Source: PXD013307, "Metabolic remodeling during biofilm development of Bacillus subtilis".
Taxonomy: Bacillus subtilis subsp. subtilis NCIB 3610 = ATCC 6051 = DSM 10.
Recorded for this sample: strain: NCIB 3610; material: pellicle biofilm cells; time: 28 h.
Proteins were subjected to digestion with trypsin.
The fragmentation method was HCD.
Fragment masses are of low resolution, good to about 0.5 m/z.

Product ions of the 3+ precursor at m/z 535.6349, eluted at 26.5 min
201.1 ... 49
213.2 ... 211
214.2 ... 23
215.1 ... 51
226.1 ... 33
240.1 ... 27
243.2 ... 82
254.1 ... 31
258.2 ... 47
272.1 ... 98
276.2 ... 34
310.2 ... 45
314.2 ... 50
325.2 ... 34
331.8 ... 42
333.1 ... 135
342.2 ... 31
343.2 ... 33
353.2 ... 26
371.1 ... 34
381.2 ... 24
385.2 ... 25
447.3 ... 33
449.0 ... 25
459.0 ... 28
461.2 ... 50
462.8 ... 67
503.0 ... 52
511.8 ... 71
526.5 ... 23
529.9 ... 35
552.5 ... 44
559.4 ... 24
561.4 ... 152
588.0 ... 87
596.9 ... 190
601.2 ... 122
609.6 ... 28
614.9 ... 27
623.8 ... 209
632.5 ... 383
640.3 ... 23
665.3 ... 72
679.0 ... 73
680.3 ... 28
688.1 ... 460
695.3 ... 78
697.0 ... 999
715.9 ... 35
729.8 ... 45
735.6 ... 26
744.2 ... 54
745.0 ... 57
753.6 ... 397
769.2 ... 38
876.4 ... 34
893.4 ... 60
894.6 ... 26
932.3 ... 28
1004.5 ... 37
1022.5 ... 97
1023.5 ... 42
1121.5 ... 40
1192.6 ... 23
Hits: {"VLEAAVEK[+70.0419]AYKGEK": "85%"}
Elemental formula: C73H121N17O23
Mass error: +0.5 ppm
Explained intensity: 71%
Bonds covered: 11 of 13
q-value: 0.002
From protein: Isocitrate dehydrogenase [NADP] (icd, P39126)
Order taken from the database: E7-K8, A9-Y10
Peak identities: y2 = 276.2 | y3 = 333.1 | y4 = 461.2 | y6 = 695.3 | y8 = 1022.5 | y8++ = 511.8 | y9 = 1121.5 | y9++ = 561.4 | y10 = 1192.6 | y10++ = 596.9 | y11++ = 632.5 | y12++ = 697.0 | y13++ = 753.6 | b2 = 213.2 | b3 = 342.2 | b12++ = 665.3 | b13++ = 729.8 | y2-H2O = 258.2 | y7-NH3 = 876.4 | y10-H2O++ = 588.0 | y12-H2O++ = 688.1 | a3 = 314.2 | a4 = 385.2 | y11-NH3++ or y11-H2O++ = 623.8 | y8 isotope = 1023.5